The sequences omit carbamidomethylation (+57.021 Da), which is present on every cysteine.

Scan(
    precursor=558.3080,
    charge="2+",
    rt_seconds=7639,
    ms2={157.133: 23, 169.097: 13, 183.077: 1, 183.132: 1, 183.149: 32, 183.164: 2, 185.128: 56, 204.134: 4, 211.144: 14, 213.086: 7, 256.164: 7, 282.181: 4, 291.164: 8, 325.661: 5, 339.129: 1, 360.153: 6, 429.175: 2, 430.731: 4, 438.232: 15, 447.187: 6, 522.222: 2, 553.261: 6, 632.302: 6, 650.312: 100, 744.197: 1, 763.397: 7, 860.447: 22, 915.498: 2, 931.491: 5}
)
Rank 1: LAAPIPDFSGK 0.99
Elemental formula: C52H82N12O15 | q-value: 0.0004 | Stretches of unproven order: L1-A2, G10-K11
Assignments: 204.134 = y2, 291.164 = y3, 438.232 = y4, 553.261 = y5, 650.312 = y6, 325.661 = y6^2, 763.397 = y7, 860.447 = y8, 430.731 = y8^2, 931.491 = y9, 185.128 = b2, 256.164 = b3, 632.302 = y6-18, 157.133 = a2, 169.097 = internal AP, 183.149 = internal PI-28, 211.144 = internal PI, 213.086 = internal PD, 282.181 = internal API, 360.153 = internal PDF, 447.187 = internal PDFS

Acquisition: Hand-picked colonies rinsed in filtered seawater, collected on 0.2 µm filters and flash frozen; SDS protein extraction, tube-gel trypsin digestion; 4 h C18 nanoLC gradient on a Q Exactive HF, MS1 m/z 380-1280, data-dependent acquisition. Conditions of this sample: organism: Trichodesmium; material: colonies of mixed morphology; setting: open ocean surface, subtropical Atlantic; extract: SDS protein extract, tryptic digest. Proteins were subjected to digestion with trypsin. MS instrument: Q Exactive HF.